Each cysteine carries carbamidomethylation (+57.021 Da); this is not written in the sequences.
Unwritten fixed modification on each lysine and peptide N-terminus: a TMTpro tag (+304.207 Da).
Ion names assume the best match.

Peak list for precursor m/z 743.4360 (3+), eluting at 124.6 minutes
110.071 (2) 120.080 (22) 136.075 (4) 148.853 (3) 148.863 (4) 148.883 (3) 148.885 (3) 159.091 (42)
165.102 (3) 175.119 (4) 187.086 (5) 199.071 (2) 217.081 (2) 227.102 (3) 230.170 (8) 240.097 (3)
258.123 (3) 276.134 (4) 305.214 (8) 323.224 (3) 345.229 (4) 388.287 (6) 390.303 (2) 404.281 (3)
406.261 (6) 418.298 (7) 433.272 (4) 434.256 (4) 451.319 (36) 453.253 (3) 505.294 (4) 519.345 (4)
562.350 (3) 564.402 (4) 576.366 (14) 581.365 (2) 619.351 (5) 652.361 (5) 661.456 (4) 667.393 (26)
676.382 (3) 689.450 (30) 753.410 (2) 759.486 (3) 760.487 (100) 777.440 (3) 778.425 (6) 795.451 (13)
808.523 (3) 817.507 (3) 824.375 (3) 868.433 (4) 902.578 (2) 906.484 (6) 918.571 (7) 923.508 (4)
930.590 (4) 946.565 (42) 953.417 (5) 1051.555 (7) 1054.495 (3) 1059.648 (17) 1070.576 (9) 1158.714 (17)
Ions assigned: 451.319 = y1, 667.393 = y3, 795.451 = y4, 923.508 = y5, 1070.576 = y6, 406.261 = b1, 519.345 = b2, 576.366 = b3, 689.450 = b4, 760.487 = b5, 946.565 = b6, 1059.648 = b7, 1158.714 = b8, 562.350 = y2-H2O, 777.440 = y4-H2O, 778.425 = y4-NH3, 906.484 = y5-NH3, 453.253 = y5-H2O++, 661.456 = a4, 918.571 = a6, 199.071 = internal SE-H2O, 217.081 = internal SE, 258.123 = internal AW, 276.134 = internal FQ, 120.080 = immonium F, 159.091 = immonium W, 305.214 = tag ion
Putative peptide: TLGLAWLVFQQSEK 99%
Molecular formula: C92[13C]14H168N20[15N]4O27 | Calculated monoisotopic mass: 2227.2862 Da | Intensity explained: 76% | Bond coverage: 12 of 13 | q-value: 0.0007 | Source protein: Inhibitor of nuclear factor kappa-B kinase-interacting protein (Ikbip, Q9DBZ1) | Position in protein: 52-65 | Measured neutral mass: 2227.286 Da

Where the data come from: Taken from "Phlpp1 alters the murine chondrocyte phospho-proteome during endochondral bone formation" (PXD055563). The material is from Mus musculus. Recorded for this sample: material: chondrocytes; extract: total protein (unenriched); fraction: 03. The protein sample was treated with trypsin for digestion. The instrument used was Orbitrap Fusion Lumos.